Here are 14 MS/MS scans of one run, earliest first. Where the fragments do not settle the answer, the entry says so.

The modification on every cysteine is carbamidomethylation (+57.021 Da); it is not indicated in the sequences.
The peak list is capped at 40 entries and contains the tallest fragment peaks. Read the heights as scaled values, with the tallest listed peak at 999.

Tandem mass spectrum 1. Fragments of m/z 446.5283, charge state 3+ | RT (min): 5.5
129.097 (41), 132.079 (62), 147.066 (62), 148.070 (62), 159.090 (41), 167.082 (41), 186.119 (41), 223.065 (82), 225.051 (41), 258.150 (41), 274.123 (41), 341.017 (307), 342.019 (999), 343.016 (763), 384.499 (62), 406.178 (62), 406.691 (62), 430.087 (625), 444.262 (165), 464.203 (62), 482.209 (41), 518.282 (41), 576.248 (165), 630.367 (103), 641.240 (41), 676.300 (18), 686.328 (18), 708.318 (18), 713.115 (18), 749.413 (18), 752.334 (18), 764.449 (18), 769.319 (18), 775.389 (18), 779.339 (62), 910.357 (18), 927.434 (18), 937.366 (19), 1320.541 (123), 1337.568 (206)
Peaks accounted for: 159.090: immonium W | 274.123: b2 | 384.499: y9³⁺ | 406.691: y6²⁺ | 464.203: y7²⁺ | 576.248: y9²⁺ | 641.240: b5 | 769.319: b6 | 910.357: y7-NH3 | 1337.568: precursor
Match: WSHDDKYCAR [90%]
Theoretical neutral mass: 1336.5619 Da
Order not shown by the fragments: Y7-R10

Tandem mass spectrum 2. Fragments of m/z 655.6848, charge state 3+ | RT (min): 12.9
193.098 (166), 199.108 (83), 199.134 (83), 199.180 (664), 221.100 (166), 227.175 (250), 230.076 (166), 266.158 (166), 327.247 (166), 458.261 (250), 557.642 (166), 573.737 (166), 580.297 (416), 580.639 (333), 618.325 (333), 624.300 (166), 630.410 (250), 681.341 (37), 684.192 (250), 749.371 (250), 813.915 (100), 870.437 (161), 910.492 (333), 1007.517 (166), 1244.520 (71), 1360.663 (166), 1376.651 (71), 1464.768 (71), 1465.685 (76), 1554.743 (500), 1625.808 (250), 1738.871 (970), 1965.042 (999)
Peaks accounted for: 199.180: a2 | 227.175: b2 | 580.297: y15³⁺ | 749.371: y12²⁺ | 1360.663: y11 | 1554.743: y13 | 1625.808: y14 | 1738.871: y15 | 1965.042: precursor
Match: LILAGHDNSKNWDAVRR [90%]
Theoretical neutral mass: 1964.0340 Da
Order not shown by the fragments: D7-R17

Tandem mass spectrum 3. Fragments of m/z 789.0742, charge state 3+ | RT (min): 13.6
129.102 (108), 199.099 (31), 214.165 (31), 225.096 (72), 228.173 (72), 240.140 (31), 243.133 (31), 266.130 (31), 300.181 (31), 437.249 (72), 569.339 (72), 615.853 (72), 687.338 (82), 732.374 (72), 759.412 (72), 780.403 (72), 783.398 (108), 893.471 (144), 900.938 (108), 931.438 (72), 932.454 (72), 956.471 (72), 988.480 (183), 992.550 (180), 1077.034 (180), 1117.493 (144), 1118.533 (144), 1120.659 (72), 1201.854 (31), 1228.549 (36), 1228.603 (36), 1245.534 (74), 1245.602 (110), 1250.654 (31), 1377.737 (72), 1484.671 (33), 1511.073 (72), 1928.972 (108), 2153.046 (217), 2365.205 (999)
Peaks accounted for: 225.096: internal SH | 243.133: internal IE | 437.249: b4 | 615.853: b12-H2O²⁺ | 687.338: y12²⁺ | 759.412: y6 | 783.398: precursor-NH3³⁺ | 893.471: b9 | 931.438: y8 | 956.471: y18-NH3²⁺ | 988.480: y9 | 992.550: b10 | 1077.034: y20²⁺ | 1117.493: y10 | 1120.659: b11 | 1228.549: y11-NH3 | 1377.737: b13 | 1928.972: y18 | 2153.046: y20 | 2365.205: precursor
Match: VLSHQASAVVKQEGGDNDLIER [90%]
Theoretical neutral mass: 2364.2034 Da
Order not shown by the fragments: V1-L2, S3-H4, Q5-V9, G15-D16, N17-R22

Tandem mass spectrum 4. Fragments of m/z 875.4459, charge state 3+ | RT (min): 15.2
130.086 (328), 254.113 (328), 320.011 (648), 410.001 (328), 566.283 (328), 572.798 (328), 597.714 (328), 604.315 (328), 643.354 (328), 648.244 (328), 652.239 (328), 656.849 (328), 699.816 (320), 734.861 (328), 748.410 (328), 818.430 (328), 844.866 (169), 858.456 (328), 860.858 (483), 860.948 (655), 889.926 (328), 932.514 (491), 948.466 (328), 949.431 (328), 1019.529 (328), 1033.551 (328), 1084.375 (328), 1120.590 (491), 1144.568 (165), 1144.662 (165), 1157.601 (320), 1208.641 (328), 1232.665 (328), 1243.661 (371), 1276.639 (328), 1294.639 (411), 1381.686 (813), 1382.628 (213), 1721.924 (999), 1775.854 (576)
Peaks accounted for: 130.086: y1-NH3 | 572.798: b10²⁺ | 604.315: y12²⁺ | 656.849: b12-H2O²⁺ | 858.456: y8-NH3 | 932.514: y9 | 948.466: b8 | 1033.551: y10 | 1120.590: y11 | 1144.568: b10 | 1157.601: y23²⁺ | 1243.661: b11 | 1276.639: y13-H2O | 1294.639: y13 | 1381.686: y14
Match: YFPREPSAPVVSSSSTGEASKAEIK [90%]
Theoretical neutral mass: 2623.3130 Da
Order not shown by the fragments: Y1-F2, P3-A8, P9-V10, G17-K25

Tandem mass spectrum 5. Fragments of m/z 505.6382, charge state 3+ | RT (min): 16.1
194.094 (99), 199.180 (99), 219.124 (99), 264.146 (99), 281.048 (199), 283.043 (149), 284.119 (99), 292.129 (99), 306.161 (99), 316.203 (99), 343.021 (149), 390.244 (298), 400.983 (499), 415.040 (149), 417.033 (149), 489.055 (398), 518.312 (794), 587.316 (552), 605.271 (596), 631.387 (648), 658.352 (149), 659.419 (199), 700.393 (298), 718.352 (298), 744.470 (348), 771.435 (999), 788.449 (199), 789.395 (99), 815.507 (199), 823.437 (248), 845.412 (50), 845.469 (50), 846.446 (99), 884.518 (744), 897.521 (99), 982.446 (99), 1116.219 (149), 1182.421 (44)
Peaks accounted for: 390.244: y3 | 587.316: b5 | 631.387: y5 | 700.393: b6 | 744.470: y6 | 771.435: b7 | 815.507: y7 | 884.518: b8
Match: RLTSELAIIQSKR [99%]
Theoretical neutral mass: 1513.8940 Da
Order not shown by the fragments: R1-E5, I9-Q10, S11-R13

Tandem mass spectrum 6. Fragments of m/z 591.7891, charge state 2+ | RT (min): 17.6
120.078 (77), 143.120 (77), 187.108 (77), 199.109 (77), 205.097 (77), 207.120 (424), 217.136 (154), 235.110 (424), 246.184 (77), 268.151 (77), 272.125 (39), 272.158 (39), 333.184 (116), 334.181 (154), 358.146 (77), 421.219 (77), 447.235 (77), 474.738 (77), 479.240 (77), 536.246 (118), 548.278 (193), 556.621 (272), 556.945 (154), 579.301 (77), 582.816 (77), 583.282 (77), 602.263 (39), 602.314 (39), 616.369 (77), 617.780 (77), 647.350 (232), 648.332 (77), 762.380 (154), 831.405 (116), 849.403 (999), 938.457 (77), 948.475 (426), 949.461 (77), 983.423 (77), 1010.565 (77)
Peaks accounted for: 120.078: immonium F | 187.108: internal VS | 235.110: b2 | 333.184: y3 | 334.181: b3 | 447.235: y4 | 474.738: y9²⁺ | 536.246: b5 | 548.278: y5 | 583.282: precursor-NH3²⁺ | 647.350: y6 | 762.380: y7 | 831.405: y8-H2O | 849.403: y8 | 948.475: y9
Match: SFVSDVTNASR [99%]
Theoretical neutral mass: 1181.5677 Da
Order not shown by the fragments: S1-F2, A9-R11

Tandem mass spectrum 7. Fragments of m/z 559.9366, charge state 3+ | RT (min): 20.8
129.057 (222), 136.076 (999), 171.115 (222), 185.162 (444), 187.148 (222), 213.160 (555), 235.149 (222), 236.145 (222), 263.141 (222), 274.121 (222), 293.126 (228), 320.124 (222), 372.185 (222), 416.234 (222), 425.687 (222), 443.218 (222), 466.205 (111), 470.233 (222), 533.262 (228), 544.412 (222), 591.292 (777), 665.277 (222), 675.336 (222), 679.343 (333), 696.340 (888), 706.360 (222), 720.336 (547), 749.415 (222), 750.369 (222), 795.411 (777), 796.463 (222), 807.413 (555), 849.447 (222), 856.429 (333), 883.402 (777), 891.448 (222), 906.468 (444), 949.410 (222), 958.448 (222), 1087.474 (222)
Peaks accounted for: 136.076: immonium Y | 263.141: internal YV | 372.185: y4-NH3 | 443.218: y5-NH3 | 533.262: b4 | 591.292: y6 | 696.340: b5 | 720.336: y7 | 795.411: b6 | 883.402: y8 | 958.448: b7
Match: KFEQYVYEMAQGGK [90%]
Theoretical neutral mass: 1676.7868 Da
Order not shown by the fragments: K1-Q4, M9-K14

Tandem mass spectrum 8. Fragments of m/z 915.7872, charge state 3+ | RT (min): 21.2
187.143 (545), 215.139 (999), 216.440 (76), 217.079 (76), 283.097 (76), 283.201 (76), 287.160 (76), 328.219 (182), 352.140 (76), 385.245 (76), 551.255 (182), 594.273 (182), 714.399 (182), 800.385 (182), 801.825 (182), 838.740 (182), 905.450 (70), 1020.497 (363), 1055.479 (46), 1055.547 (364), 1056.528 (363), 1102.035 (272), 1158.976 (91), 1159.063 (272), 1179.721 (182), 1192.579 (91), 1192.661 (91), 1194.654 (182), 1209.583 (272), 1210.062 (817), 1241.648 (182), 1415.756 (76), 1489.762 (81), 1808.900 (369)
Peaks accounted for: 187.143: a2 | 215.139: b2 | 328.219: b3 | 1055.547: y10 | 1159.063: y21²⁺ | 1209.583: y22²⁺ | 1241.648: y12 | 1808.900: y17
Match: TLITDYTEPINQDSVPEDKEPAAAK [90%]
Theoretical neutral mass: 2744.3392 Da
Order not shown by the fragments: T1-L2, D5-E8, P9-D13, S14-V15, P16-K25

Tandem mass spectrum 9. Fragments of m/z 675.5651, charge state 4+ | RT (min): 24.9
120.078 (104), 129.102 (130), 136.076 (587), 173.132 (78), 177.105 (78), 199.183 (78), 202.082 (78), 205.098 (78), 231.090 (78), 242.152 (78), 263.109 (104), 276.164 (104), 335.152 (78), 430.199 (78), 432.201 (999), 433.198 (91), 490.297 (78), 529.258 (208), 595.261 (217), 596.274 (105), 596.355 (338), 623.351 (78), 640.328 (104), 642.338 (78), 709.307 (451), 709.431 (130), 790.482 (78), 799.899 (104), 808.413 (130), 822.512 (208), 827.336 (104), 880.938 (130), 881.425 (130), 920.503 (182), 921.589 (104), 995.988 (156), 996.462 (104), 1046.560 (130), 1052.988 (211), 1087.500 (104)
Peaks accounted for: 120.078: immonium F | 136.076: immonium Y | 335.152: y2 | 432.201: y3 | 595.261: y4 | 709.307: y5 | 827.336: y13²⁺ | 880.938: b14²⁺ | 995.988: b16²⁺ | 1046.560: b8 | 1052.988: b17²⁺
Match: FKWTILQEPEHGMYTENYPCR [90%]
Theoretical neutral mass: 2698.2308 Da
Order not shown by the fragments: F1-E8, P9-Y14, T15-E16, C20-R21
Looks chimeric with: NSDLVIIPAGVPR, charge 2, m/z 675.89; its peaks: 202.082: b2 | 529.258: b5 | 709.431: y7 | 822.512: y8 | 921.589: y9

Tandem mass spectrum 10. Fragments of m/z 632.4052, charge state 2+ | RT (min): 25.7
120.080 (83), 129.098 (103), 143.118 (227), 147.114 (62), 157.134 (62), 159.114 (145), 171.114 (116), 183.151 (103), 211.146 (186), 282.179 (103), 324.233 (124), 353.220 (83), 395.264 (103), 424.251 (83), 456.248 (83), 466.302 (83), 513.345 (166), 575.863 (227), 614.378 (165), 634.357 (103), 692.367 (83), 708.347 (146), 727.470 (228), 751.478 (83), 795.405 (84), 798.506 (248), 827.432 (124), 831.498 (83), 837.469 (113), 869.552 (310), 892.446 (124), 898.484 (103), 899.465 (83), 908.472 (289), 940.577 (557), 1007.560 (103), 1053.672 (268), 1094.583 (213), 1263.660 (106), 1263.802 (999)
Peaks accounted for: 143.118: internal GI-CO | 147.114: y1 | 171.114: internal GI | 183.151: a2 | 211.146: b2 | 324.233: b3 | 353.220: internal PIAA | 395.264: b4 | 466.302: b5 | 513.345: y5 | 575.863: y12²⁺ | 614.378: y6 | 727.470: y7 | 751.478: b8 | 798.506: y8 | 869.552: y9 | 940.577: y10 | 1053.672: y11 | 1263.802: precursor
Match: LPIAAAITPGIVK [99%]
Theoretical neutral mass: 1262.7962 Da
Order not shown by the fragments: P9-V12

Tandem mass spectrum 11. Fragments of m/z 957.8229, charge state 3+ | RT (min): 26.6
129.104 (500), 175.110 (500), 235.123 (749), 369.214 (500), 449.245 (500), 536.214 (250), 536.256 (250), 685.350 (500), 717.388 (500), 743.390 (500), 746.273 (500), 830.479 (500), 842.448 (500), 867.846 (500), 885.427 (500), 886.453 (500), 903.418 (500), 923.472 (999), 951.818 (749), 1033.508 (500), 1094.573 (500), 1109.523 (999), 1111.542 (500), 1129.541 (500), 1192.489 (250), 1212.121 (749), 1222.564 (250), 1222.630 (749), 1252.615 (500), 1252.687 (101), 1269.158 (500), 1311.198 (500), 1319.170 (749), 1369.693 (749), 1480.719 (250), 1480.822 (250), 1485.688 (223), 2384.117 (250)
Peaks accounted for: 235.123: b2 | 449.245: b4 | 685.350: y11²⁺ | 923.472: y8 | 951.818: precursor-H2O³⁺ | 1212.121: y23²⁺ | 1222.630: y10 | 1319.170: y25²⁺ | 1369.693: y11
Match: HPTLPLVATGGGDNTAFLWTTHSQPPR [60%]; alternatively another sequence or form [40%]

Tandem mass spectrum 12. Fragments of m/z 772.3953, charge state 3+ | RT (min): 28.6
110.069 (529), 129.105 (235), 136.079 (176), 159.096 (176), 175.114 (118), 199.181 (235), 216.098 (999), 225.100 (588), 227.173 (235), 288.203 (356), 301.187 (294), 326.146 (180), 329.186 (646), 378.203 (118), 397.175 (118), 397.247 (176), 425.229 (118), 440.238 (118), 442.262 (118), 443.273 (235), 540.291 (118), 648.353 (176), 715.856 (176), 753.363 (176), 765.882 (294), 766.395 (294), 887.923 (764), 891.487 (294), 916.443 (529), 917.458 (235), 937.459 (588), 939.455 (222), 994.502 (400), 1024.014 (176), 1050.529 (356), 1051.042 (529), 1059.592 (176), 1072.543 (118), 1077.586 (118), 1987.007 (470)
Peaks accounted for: 216.098: b2 | 301.187: a3 | 329.186: b3 | 442.262: b4 | 765.882: y13²⁺ | 766.395: precursor-H2O³⁺ | 887.923: y15²⁺ | 916.443: y8 | 937.459: y16²⁺ | 1050.529: y18²⁺ | 1987.007: y17
Match: TNIIVEDPFRDVPFNAENPK [90%]
Theoretical neutral mass: 2314.1594 Da
Order not shown by the fragments: T1-N2, E6-D7, P8-V12, P13-K20

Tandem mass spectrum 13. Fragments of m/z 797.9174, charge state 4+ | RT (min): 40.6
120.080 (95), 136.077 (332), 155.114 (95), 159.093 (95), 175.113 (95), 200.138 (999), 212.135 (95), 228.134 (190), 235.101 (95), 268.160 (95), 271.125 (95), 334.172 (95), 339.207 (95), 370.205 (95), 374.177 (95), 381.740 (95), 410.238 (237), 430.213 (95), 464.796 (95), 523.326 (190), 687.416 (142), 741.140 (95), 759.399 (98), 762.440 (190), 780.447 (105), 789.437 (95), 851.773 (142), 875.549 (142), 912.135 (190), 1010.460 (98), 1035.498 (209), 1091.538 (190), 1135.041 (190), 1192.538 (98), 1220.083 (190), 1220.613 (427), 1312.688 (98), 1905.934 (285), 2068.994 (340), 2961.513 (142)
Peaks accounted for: 136.077: immonium Y | 200.138: a2 | 228.134: b2 | 410.238: internal PIQA | 464.796: y8²⁺ | 523.326: internal PIQAI | 687.416: y6 | 741.140: y26⁴⁺ | 759.399: y13²⁺ | 1091.538: y18²⁺ | 1135.041: y19²⁺ | 1220.083: y21²⁺ | 1905.934: y16 | 2068.994: y17 | 2961.513: y26
Match: NIPIQAIGLSLYEQMTEDEDKIGKEVVR [90%]
Theoretical neutral mass: 3187.6435 Da
Order not shown by the fragments: N1-I2, P3-I7, G8-L9, E13-M15, T16-D20, K21-I22, G23-R28

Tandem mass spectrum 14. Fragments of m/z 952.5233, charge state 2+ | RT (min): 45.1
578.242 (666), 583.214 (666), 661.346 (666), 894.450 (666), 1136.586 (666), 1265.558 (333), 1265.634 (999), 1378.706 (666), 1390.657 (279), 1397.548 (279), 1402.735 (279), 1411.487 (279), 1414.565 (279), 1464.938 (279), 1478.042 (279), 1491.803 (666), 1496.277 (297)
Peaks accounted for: 894.450: y7 | 1136.586: y9 | 1265.634: y10 | 1378.706: y11 | 1491.803: y12
Match: ILWLLEELNLDYELK [90%]
Theoretical neutral mass: 1903.0343 Da
Order not shown by the fragments: I1-W3, E7-L8, N9-K15

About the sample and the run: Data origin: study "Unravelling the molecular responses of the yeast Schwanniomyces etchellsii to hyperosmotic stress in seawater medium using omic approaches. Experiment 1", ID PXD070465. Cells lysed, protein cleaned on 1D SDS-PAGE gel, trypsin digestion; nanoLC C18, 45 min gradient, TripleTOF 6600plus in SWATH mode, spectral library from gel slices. Conditions of this sample: organism: Schwanniomyces etchellsii; strain: CECT 11406; material: yeast cells. Digestion protease: trypsin. Instrument = TripleTOF 6600+.